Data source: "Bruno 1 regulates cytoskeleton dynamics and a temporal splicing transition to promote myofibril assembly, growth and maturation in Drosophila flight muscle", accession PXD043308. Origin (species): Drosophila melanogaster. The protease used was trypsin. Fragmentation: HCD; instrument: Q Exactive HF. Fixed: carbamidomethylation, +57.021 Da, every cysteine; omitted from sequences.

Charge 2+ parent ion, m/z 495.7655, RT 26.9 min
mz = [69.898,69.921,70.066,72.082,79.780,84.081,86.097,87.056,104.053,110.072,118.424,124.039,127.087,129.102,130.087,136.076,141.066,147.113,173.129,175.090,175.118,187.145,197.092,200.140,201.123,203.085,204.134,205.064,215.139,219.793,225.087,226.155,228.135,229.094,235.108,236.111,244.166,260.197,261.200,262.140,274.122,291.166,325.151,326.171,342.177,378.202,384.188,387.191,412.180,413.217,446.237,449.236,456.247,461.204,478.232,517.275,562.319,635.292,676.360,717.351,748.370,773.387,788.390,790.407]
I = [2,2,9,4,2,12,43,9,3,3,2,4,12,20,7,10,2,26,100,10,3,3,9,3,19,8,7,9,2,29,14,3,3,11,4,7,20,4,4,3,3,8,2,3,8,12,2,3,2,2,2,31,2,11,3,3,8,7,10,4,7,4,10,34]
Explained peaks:
147.113: y1 +K
204.134: y2 +G
291.166: y3 +S
378.202: y4 +S
449.236: y5 +A
562.319: y6 +I
676.360: y7 +N
790.407: y8 +N
201.123: b2 +SI
129.102: y1-H2O
130.087: y1-NH3
773.387: y8-NH3
387.191: y8-NH3 2+
412.180: b4-NH3
173.129: a2
200.140: IN-CO internal
228.135: IN internal
229.094: NN internal
342.177: INN internal
413.217: NNIA internal
84.081: immonium K-NH3
86.097: immonium L/I
87.056: immonium N
Hits:
1) SINNIASSGK, probability 0.99
Mods: none
Molecular formula: C40H71N13O16
Monoisotopic mass: 989.5142 Da
Precursor mass error: +2.3 ppm
Explained intensity: 61%
Bond coverage: 8 of 9
Precursor neutral mass: 989.516 Da
Order taken from the database: S1-I2